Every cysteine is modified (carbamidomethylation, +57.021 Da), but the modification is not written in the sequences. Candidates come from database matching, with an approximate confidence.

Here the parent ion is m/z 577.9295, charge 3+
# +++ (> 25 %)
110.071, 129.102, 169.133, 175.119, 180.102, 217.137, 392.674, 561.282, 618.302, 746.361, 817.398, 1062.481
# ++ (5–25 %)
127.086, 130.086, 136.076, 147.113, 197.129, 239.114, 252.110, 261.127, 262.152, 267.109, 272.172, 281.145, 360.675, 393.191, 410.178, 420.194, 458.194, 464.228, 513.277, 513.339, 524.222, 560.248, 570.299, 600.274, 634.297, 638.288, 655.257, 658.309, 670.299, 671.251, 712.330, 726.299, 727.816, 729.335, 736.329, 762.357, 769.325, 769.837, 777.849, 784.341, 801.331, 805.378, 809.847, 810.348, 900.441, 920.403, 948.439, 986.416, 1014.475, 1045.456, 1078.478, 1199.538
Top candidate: IM(ox)NGTHNMAQGPAMSR
Certainty: 99%
Modified residues: oxidation on M2 | Formula: C68H114N24O23S3 | Monoisotopic mass: 1730.7651 Da | Error: +0.9 ppm | Bond coverage: 13 of 15 | Observed mass: 1730.767 Da | Residues whose order the peaks leave open: N3-T5
Ions assigned:
* 110.071 = H immonium
* 175.119 = y1
* 197.129 = b2-CH4SO
* 239.114 = int. TH
* 252.110 = int. HN
* 261.127 = b2
* 262.152 = y2
* 281.145 = y5++
* 392.674 = b7++
* 393.191 = y3
* 410.178 = int. NGTH
* 458.194 = b8++
* 464.228 = y4
* 561.282 = y5
* 600.274 = y11++
* 618.302 = y6
* 670.299 = b6
* 727.816 = y14-NH3++
* 729.335 = y7-NH3
* 736.329 = y14++
* 746.361 = y7
* 777.849 = y15-CH4SO++
* 784.341 = b7
* 801.331 = y15-NH3++
* 809.847 = y15++
* 810.348 = y15++ iso1
* 817.398 = y8
* 948.439 = y9
* 986.416 = b9
* 1045.456 = y10-NH3
* 1062.481 = y10
* 1199.538 = y11

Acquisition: The protease here was trypsin. Instrument and fragmentation method: Orbitrap Exploris 480, HCD.